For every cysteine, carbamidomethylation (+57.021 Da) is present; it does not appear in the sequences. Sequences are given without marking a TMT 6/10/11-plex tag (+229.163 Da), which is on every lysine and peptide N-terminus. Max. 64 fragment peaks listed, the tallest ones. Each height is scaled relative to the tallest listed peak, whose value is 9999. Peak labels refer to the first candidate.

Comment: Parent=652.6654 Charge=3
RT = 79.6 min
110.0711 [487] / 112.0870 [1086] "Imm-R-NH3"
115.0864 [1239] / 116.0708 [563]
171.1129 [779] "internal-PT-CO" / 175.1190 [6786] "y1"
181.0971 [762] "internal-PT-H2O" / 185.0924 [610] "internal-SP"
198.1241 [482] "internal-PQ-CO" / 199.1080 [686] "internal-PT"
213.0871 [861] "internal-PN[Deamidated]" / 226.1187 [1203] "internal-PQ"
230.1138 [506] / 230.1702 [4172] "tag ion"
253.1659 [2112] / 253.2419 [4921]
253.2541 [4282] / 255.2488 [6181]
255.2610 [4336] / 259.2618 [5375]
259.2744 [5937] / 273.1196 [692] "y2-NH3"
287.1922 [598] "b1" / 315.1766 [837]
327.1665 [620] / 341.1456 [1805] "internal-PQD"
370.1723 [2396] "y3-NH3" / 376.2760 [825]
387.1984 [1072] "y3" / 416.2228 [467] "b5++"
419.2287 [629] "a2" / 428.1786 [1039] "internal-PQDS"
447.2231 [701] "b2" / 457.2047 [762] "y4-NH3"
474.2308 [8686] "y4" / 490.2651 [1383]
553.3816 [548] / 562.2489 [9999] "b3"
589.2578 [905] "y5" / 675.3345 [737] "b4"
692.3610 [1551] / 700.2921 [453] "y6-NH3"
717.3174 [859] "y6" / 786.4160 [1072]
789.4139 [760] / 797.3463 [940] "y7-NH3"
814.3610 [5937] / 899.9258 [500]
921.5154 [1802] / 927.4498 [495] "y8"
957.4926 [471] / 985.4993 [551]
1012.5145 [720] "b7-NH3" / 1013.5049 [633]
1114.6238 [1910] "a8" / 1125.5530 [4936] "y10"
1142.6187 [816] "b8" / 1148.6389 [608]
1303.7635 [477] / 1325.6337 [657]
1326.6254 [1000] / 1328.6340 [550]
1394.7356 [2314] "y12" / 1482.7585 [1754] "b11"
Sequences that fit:
1. GCDLRPTIPQDSPN[Deamidated]R, 99%
Chemical formula: C78[13C]4H135N24[15N]O28S
Error: +0.5 ppm
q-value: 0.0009
Protein: Small subunit ribosomal protein S30 (MGAL_10B059443, A0A8B6FL48)
Protein positions: 454-468
Species: Mytilus galloprovincialis
Precursor neutral mass: 1954.974 Da
Residues the ladder does not order: P6-T7, P13-N14

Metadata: Species of origin: Mytilus galloprovincialis. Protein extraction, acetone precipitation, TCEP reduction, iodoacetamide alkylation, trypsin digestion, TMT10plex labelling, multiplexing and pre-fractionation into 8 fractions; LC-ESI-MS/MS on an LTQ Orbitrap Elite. Experimental condition: material: oocytes; multiplexed conditions: seawater control, DMSO 1.5 M, ethylene glycol 1.5 M, each cryoprotectant with flash freezing or monitored slow freezing; fraction: 3. Protease used: trypsin. Source instrument: LTQ Orbitrap Elite.